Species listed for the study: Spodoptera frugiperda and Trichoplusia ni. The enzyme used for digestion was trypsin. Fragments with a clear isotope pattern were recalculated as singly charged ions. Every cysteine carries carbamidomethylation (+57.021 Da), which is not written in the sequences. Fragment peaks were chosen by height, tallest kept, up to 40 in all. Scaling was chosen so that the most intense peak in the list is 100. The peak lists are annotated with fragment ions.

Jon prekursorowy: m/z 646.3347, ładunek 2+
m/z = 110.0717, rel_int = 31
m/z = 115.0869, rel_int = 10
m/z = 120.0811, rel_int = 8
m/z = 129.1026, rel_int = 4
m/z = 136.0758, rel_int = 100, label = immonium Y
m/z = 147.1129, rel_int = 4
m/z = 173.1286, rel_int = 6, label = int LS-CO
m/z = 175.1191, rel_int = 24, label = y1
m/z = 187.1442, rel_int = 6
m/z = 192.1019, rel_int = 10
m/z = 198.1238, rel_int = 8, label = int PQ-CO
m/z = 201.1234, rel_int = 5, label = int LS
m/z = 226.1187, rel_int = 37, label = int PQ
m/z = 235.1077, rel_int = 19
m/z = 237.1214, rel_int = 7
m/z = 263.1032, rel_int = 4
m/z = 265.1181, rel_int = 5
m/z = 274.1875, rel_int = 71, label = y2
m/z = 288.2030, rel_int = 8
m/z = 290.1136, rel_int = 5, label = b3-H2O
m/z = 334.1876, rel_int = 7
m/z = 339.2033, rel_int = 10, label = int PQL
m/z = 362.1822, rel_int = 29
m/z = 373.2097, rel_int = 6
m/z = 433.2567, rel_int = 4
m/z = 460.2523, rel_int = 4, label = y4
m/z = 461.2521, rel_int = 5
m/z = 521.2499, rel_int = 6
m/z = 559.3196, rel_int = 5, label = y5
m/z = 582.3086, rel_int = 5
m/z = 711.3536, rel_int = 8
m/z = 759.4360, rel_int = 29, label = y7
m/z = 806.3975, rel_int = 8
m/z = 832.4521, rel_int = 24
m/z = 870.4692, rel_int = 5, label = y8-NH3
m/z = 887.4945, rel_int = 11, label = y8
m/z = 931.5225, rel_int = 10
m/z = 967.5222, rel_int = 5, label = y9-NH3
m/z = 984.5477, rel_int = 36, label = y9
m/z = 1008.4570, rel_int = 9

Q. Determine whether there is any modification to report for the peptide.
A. No, none to report.

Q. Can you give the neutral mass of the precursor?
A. It is 1290.655 Da, since (m/z − 1.00728) × 2 gives that value.

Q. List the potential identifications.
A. GSYPQLSVADVR
How sure: very high, 99%
Competing matches: none in contention